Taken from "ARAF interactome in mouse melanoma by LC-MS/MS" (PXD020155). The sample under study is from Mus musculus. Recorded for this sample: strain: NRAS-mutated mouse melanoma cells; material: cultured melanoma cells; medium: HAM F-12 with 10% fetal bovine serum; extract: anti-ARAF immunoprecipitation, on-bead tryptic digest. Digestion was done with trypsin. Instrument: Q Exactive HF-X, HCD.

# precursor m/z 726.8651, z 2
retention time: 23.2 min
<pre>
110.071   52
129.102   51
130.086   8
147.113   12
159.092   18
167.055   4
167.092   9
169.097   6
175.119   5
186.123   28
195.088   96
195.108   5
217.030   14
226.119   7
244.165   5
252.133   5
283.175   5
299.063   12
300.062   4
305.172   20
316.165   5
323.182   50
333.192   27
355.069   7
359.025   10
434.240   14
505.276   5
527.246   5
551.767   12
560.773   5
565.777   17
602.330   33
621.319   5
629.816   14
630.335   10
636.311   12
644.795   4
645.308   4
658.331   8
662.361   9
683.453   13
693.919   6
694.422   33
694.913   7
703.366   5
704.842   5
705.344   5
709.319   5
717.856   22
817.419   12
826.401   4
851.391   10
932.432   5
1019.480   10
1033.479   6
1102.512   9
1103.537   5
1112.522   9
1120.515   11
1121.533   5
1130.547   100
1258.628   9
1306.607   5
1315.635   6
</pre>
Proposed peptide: HGKPTDNTPATWK (0.99)
Modified residues: none
Elemental formula: C64H97N19O20
Protein match: H/ACA ribonucleoprotein complex subunit DKC1 (Dkc1, Q9ESX5)
Protein's organism: Mus musculus
Precursor neutral mass: 1451.716 Da
Peaks accounted for: 110.071 = immonium H, 129.102 = y1-18, 130.086 = y1-17, 147.113 = y1, 159.092 = immonium W, 167.092 = a2, 169.097 = int. PA, 186.123 = int. GK, 195.088 = b2, 283.175 = int. GKP, 305.172 = b3-18, 316.165 = y2-17, 323.182 = b3, 333.192 = y2, 434.240 = y3, 505.276 = y4, 551.767 = b11-18^2, 560.773 = b11^2, 565.777 = y10^2, 602.330 = y5, 621.319 = y11-17^2, 629.816 = y11^2, 636.311 = b6, 644.795 = b12-18^2, 645.308 = b12-17^2, 658.331 = y12^2, 703.366 = y6, 717.856 = prec-18^2, 817.419 = y7, 851.391 = b8, 932.432 = y8, 1019.480 = b10, 1033.479 = y9, 1102.512 = b11-18, 1112.522 = y10-18, 1130.547 = y10, 1258.628 = y11, 1306.607 = b12